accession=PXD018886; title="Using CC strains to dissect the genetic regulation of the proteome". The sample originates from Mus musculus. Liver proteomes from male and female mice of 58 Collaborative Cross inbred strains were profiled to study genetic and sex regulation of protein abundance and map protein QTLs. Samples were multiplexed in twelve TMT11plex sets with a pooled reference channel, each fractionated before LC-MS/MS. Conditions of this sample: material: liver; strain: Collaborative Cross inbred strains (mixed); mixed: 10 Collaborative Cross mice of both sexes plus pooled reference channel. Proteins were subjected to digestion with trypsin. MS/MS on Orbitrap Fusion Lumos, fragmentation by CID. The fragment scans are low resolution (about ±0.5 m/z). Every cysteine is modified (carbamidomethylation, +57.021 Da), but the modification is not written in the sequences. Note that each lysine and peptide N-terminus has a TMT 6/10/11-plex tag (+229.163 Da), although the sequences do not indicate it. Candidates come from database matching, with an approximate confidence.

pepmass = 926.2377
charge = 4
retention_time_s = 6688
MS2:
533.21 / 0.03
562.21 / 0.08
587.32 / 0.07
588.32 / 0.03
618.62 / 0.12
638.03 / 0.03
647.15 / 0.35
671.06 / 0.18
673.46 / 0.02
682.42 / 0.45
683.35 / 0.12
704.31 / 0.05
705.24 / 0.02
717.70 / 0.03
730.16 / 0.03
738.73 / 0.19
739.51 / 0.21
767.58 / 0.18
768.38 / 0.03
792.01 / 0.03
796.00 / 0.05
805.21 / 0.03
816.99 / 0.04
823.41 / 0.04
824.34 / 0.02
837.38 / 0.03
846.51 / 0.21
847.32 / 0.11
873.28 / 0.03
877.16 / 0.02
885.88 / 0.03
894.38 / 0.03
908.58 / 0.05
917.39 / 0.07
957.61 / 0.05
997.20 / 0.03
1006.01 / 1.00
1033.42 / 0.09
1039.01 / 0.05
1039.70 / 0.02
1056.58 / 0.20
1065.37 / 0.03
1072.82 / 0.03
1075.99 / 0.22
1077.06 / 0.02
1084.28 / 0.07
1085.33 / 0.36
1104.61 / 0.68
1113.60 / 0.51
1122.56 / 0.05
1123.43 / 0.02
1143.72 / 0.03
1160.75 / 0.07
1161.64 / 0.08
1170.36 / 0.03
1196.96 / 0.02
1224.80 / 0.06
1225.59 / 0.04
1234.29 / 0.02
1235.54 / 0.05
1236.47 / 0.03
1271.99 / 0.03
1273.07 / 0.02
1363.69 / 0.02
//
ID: FGQAATMEGIGAIGGTPPAFNRPAPGAEFAPNK isolated at M+1
Confidence: 0.90
Lower-ranked matches: none
PTMs: only the fixed ones
Formula: C161[13C]8H260N42[15N]2O47S
Matched intensity: 40%
Bond coverage: 9 of 32
Stretches of unproven order: F1-Q3, T6-E8, G11-A12, I13-G14, G15-T16, P17-A30, P31-K33
Peak labels: b3 (562.21), y3 (587.32), y3 isotope (588.32), b10^2+ (618.62), y17^3+ (671.06), b12^2+ (682.42), b5 (704.31), b5 isotope (705.24), b14^2+ (767.58), b16^2+ (846.51), y17^2+ (1006.01), b8 (1065.37), y19-17^2+ or y19-18^2+ (1075.99), b9 (1122.56), b9 isotope (1123.43), b10 (1235.54), b10 isotope (1236.47), b12 (1363.69)